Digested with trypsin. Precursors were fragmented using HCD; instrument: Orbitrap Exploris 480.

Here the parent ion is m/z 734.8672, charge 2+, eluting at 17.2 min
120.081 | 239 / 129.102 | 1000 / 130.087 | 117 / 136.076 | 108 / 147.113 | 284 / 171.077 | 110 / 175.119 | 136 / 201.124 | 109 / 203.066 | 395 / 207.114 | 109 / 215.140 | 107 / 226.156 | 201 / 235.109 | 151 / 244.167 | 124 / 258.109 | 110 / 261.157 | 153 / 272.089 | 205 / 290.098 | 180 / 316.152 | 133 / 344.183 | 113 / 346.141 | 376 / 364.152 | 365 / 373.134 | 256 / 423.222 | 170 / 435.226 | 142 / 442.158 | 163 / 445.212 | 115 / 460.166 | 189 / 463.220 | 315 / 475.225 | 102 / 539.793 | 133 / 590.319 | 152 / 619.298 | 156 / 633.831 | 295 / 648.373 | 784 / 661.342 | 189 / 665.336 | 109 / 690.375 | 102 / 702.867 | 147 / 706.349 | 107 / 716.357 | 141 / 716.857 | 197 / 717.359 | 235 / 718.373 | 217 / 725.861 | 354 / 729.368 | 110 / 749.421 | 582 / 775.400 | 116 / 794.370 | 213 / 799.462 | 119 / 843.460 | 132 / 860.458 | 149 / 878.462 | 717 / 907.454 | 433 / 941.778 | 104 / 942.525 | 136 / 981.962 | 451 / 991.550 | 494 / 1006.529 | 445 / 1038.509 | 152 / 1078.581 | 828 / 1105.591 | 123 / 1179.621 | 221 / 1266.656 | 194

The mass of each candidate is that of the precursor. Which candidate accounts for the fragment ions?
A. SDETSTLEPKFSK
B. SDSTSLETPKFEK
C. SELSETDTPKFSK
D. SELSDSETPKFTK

B - SDSTSLETPKFEK.

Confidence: near certain, 99%
Peak identities: imm(F) (120.08) | y1-H2O (129.10) | y1-NH3 (130.09) | y1 (147.11) | internal SL (201.12) | b2 (203.07) | internal PK (226.16) | b3-H2O (272.09) | b3 (290.10) | internal LET (344.18) | b4-H2O (373.13) | y3 (423.22) | b5-H2O (460.17) | y9++ (539.79) | y10++ (590.32) | y11++ (633.83) | y5 (648.37) | precursor-H2O++ (725.86) | y6 (749.42) | y7-H2O (860.46) | y7 (878.46) | y8 (991.55) | y9 (1078.58) | y10 (1179.62) | y11 (1266.66)